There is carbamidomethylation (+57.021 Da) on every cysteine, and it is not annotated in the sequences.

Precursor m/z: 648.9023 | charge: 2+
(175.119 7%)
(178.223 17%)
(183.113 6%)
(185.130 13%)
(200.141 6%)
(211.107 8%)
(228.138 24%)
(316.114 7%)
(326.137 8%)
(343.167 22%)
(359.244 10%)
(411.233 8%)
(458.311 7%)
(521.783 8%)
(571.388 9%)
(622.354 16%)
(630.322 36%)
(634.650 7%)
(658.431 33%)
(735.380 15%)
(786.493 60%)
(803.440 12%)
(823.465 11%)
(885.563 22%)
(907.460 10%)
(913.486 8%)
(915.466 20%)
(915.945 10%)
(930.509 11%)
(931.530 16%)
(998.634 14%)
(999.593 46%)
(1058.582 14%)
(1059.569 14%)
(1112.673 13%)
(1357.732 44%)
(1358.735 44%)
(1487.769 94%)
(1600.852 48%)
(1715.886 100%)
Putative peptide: IALNVQSLGLLR, very high
PTMs: none; Cleavages seen: 8 of 11; Protein match: LD35289p (Dmel\CG8003, Q9VTB0); Protein's organism: Drosophila melanogaster; Precursor neutral mass: 1295.790 Da
Assigned peaks:
(175.119 7%) y1
(178.223 17%) n/a
(183.113 6%) n/a
(185.130 13%) b2
(200.141 6%) n/a
(211.107 8%) n/a
(228.138 24%) n/a
(316.114 7%) n/a
(326.137 8%) n/a
(343.167 22%) n/a
(359.244 10%) n/a
(411.233 8%) n/a
(458.311 7%) y4
(521.783 8%) n/a
(571.388 9%) y5
(622.354 16%) b6-NH3
(630.322 36%) n/a
(634.650 7%) n/a
(658.431 33%) y6
(735.380 15%) n/a
(786.493 60%) y7
(803.440 12%) n/a
(823.465 11%) n/a
(885.563 22%) y8
(907.460 10%) n/a
(913.486 8%) n/a
(915.466 20%) n/a
(915.945 10%) n/a
(930.509 11%) n/a
(931.530 16%) n/a
(998.634 14%) n/a
(999.593 46%) y9
(1058.582 14%) n/a
(1059.569 14%) n/a
(1112.673 13%) y10
(1357.732 44%) n/a
(1358.735 44%) n/a
(1487.769 94%) n/a
(1600.852 48%) n/a
(1715.886 100%) n/a

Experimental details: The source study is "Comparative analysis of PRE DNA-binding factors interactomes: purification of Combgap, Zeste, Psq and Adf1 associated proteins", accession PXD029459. The specimen is from Drosophila melanogaster. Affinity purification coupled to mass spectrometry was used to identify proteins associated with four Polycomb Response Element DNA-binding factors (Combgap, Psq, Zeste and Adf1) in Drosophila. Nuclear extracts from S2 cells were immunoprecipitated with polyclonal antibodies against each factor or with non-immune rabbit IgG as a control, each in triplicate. Recorded for this sample: strain: S2 cells; material: nuclear extract; extract: immunoprecipitation eluate. Digestion of the proteins employed trypsin. The mass spectrometer was Orbitrap Fusion Lumos.